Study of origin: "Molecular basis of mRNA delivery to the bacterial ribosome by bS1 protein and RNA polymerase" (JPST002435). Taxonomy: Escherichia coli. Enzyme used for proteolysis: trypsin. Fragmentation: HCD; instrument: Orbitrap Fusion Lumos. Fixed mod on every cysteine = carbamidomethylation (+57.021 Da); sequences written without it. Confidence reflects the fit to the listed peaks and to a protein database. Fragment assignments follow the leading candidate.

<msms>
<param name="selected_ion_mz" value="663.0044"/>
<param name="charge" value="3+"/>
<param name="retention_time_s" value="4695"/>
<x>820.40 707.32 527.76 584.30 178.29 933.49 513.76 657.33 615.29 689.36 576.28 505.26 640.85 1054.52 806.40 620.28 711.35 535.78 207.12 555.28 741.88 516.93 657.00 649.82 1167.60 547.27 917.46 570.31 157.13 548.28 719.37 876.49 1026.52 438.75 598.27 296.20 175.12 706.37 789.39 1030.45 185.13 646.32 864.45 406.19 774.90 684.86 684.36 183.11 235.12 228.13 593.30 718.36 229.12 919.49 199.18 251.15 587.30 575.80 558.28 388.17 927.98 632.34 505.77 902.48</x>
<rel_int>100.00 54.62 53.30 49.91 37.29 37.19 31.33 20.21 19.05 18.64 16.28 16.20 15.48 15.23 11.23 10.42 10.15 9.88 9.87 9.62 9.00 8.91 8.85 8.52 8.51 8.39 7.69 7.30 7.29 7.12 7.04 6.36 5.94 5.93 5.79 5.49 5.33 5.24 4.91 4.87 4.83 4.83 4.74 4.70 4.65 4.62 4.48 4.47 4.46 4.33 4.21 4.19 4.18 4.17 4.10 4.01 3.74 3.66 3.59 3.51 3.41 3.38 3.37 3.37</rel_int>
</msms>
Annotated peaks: {"y1 +R": 175.12, "y3 +CA": 406.19, "y4 +V": 505.26, "y5 +D": 620.28, "y6 +S": 707.32, "y8 +LL": 933.49, "y9++ +H": 535.78, "y11++ +MP": 649.82, "y12++ +L": 706.37, "y13++ +H": 774.90, "y14+++ +D": 555.28, "b5": 576.28, "b6 +L": 689.36, "b7 +M": 820.40, "b8 +P": 917.46, "b9 +H": 1054.52, "b9++": 527.76, "b10 +L": 1167.60, "b10++": 584.30, "b11++ +L": 640.85, "b12++ +S": 684.36, "b13++ +D": 741.88, "b11-NH3++": 632.34, "a2": 183.11, "a3": 296.20, "a5": 548.28, "a9": 1026.52, "prec-H2O+++": 657.00, "int(PH-CO)": 207.12, "int(LD)": 229.12, "int(PH)": 235.12, "int(HL)": 251.15, "prec-H2O+++ M+1": 657.33, "b12++ M+1": 684.86}
Proposed peptide: [-17.0265]-QVLDHLMPHLLSDVCAR
Assignment confidence: confident
Other possibilities: none in contention
Modifications: cyclisation to pyroglutamate on the N-terminus
Chemical formula: C86H139N25O25S2
Precursor mass error: +4.9 ppm
Explained intensity: 70%
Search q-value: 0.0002
Protein match: Bifunctional glutamine synthetase adenylyltransferase/adenylyl-removing enzyme (glnE, Q8XBM3)